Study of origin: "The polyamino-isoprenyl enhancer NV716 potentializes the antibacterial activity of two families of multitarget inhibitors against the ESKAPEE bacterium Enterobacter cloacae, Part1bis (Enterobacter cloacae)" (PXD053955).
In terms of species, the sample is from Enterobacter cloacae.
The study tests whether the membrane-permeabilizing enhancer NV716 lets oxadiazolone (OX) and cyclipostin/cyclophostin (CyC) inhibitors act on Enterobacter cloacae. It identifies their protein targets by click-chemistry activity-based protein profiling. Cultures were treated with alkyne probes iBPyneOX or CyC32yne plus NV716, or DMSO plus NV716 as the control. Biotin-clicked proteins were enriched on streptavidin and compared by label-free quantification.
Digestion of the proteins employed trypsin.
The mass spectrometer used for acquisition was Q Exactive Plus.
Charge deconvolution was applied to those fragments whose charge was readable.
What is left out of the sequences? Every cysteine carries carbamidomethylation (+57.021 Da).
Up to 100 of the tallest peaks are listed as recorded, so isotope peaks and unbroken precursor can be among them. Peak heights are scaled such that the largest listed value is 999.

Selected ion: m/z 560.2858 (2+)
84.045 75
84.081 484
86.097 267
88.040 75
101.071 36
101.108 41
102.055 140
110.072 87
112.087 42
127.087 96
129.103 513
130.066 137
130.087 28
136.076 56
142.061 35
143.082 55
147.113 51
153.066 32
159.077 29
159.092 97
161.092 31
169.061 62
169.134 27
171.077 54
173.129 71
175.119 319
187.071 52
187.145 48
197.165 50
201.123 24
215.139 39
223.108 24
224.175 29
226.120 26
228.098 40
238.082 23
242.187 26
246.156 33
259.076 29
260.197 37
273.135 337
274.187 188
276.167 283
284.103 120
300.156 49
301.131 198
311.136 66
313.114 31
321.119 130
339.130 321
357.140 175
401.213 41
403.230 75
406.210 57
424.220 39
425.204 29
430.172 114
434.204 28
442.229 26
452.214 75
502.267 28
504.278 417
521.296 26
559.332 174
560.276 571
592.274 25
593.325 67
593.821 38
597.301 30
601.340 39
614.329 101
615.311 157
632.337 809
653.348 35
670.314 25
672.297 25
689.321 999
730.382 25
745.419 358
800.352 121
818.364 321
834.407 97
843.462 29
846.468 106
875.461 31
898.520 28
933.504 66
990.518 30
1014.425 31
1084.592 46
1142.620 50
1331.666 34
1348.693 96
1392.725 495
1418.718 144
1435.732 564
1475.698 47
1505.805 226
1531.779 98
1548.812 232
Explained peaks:
ion	m/z
y1 +R	175.119
y2 +V	274.187
y3 +E	403.230
y4 +T	504.278
y5 +Q	632.337
y6 +L	745.419
y7 +T	846.468
y8 +S	933.504
y9 +G	990.518
b2 +EG	187.071
y5-H2O	614.329
y5-NH3	615.311
b2-H2O	169.061
b4-H2O	357.140
a1	102.055
a2	159.077
imm E-H2O	84.045
imm L/I	86.097
imm Q	101.071
imm R-NH3	112.087
Assignment: EGSTLQTEVR
Posterior probability: 99%
Lower-ranked matches: none in contention
Theoretical neutral mass: 1118.5568 Da
Bond coverage: 9 of 9
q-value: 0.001
Taxon: Enterobacter cloacae
Order taken from the database: none